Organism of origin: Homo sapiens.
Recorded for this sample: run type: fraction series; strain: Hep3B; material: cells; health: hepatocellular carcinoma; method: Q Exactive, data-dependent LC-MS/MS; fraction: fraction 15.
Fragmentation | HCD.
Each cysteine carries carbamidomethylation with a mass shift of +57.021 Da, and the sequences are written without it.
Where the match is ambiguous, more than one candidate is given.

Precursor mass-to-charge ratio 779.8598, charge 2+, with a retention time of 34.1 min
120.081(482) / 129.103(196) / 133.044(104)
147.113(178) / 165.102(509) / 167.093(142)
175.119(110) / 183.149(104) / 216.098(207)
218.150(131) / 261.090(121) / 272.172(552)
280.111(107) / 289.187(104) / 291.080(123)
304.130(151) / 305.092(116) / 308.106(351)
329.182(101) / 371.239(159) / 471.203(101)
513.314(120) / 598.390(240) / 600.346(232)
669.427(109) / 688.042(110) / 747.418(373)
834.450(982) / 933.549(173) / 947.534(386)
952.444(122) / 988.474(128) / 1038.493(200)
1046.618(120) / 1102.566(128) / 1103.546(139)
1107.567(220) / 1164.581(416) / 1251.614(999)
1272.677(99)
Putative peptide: FCSGCLSFSAAVPR
Conf.: 99%
Elemental formula: C67H103N19O20S2 | Calculated monoisotopic mass: 1557.7068 Da | Precursor error: -1.1 ppm | Cleavages seen: 11 of 13 | Precursor neutral mass: 1557.705 Da | Stretches of unproven order: F1-C2
Peak annotations: y1 175.12 | y2 272.17 | y3 371.24 | y5 513.31 | y6 600.35 | y7 747.42 | y8 834.45 | y9 947.53 | y10 1107.57 | y11 1164.58 | y12 1251.61 | b2 308.11 | a2 280.11 | internal CSG 305.09 | internal SAAV 329.18 | imm. F 120.08 | imm. C(cam) 133.04